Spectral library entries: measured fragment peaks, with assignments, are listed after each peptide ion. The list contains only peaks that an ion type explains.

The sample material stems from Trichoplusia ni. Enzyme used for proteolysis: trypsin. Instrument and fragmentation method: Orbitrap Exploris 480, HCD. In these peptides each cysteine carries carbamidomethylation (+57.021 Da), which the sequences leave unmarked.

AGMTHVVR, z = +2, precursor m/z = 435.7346
129.067 12 b2
158.093 3 y1-NH3
161.075 10 internal-GM-CO
175.120 37 y1
189.071 8 internal-GM
199.145 1 internal-VV
205.102 4 internal-MT-CO
209.141 4 internal-HV-CO
211.120 4 internal-TH-CO
215.086 7 internal-MT-H2O
221.105 4 internal-TH-H2O
233.097 8 internal-MT
237.136 8 internal-HV
239.116 14 internal-TH
242.097 1 b3-H2O
255.663 74 y4++
256.180 1 y2-H2O
257.162 2 y2-NH3
260.108 9 b3
272.108 3 internal-GMT-H2O
274.189 30 y2
290.119 5 internal-GMT
297.182 10 y5-H2O++
306.187 54 y5++
333.161 1 a4
336.204 2 internal-HVV
338.185 7 internal-THV
343.145 3 b4-H2O
352.147 3 internal-MTH-H2O
356.231 3 y3-NH3
361.156 5 b4
362.702 5 y6-H2O++
370.156 3 internal-MTH
371.707 20 y6++
373.258 64 y3
391.213 18 y7-H2O++
400.218 49 y7++
426.731 12 prec-H2O++
427.178 3 internal-GMTH
469.227 2 internal-MTHV
470.222 7 a5
480.206 4 b5-H2O
493.290 7 y4-NH3
498.216 5 b5
510.318 94 y4
569.291 3 a6
593.357 5 y5-H2O
594.341 4 y5-NH3
597.283 5 b6
611.366 100 y5
678.341 1 b7-H2O
696.356 2 b7
724.401 3 y6-H2O
725.385 1 y6-NH3
742.408 25 y6
781.419 2 y7-H2O
782.407 2 y7-NH3
799.430 27 y7
Posterior probability: 99%

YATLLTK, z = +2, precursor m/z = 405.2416
129.103 5 y1-H2O
130.087 3 y1-NH3
136.077 100 imm Y
147.114 5 y1
187.146 5 internal-TL-CO
207.114 24 a2
215.140 8 internal-TL
230.152 4 y2-H2O
235.109 6 b2
248.162 19 y2
268.168 7 internal-ATL-H2O
286.178 2 internal-ATL
318.149 2 b3-H2O
328.227 2 internal-TLL
361.246 12 y3
399.263 2 internal-ATLL
429.273 2 internal-TLLT
474.333 5 y4
575.380 16 y5
628.408 5 y6-H2O
646.417 19 y6
Posterior probability: 99%

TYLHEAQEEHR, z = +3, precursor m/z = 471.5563
136.077 100 imm Y
158.094 5 y1-NH3
175.120 20 y1
237.125 54 a2
265.121 7 b2
312.180 12 y2
380.196 7 internal-LHE
383.522 4 y9+++
441.223 9 y3
509.231 4 y8-H2O++
518.237 27 y8++
570.268 12 y4
574.781 9 y9++
656.316 5 y10++
681.301 6 y5-NH3
697.335 4 b6-H2O
769.367 19 y6
881.386 5 y7-NH3
898.404 31 y7
Posterior probability: 99%

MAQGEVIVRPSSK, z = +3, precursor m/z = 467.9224
129.103 40 y1-H2O
130.087 14 y1-NH3
147.114 31 y1
175.091 90 a2
203.086 20 b2
286.142 16 internal-GEV
337.206 13 y6++
393.749 22 y7++
418.233 21 y4
536.316 36 y10++
574.335 36 y5
591.837 60 y11-NH3++
635.864 19 y12++
673.405 100 y6
786.489 71 y7
885.560 33 y8
Posterior probability: 99%

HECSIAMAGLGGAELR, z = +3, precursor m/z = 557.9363
129.067 3 internal-AG
143.119 11 internal-GL-CO
158.093 3 y1-NH3
171.114 4 internal-GL
175.091 3 internal-AM-CO
175.120 11 y1
186.088 3 internal-GGA
201.088 2 internal-AE
203.086 4 internal-AM
228.136 1 internal-GLG
239.115 1 a2
249.099 1 b2-H2O
258.110 2 internal-GAE
260.108 3 internal-MAG
267.110 6 b2
271.178 4 y2-NH3
288.205 17 y2
305.127 2 b5-H2O++
314.134 3 b5++
315.131 3 internal-GGAE
349.652 10 b6++
358.211 1 y7++
377.716 1 y8-H2O++
400.221 2 y3-NH3
415.172 4 b7++
417.248 3 y3
427.142 2 b3
450.692 3 b8++
486.178 1 a4
488.286 5 y4
496.164 3 b4-H2O
514.175 8 b4
528.281 1 y5-NH3
545.308 23 y5
585.301 3 y6-NH3
599.264 5 a5
602.329 100 y6
609.248 8 b5-H2O
627.259 13 b5
670.301 5 a6
680.285 4 b6-H2O
698.297 58 b6
715.414 12 y7
755.410 2 y8-NH3
772.436 41 y8
801.341 3 a7
811.326 3 b7-H2O
829.338 21 b7
843.474 18 y9
872.380 1 a8
900.374 4 b8
929.404 3 a9
939.383 3 b9-H2O
957.398 26 b9
974.516 4 y10
1045.553 2 y11
Posterior probability: 99%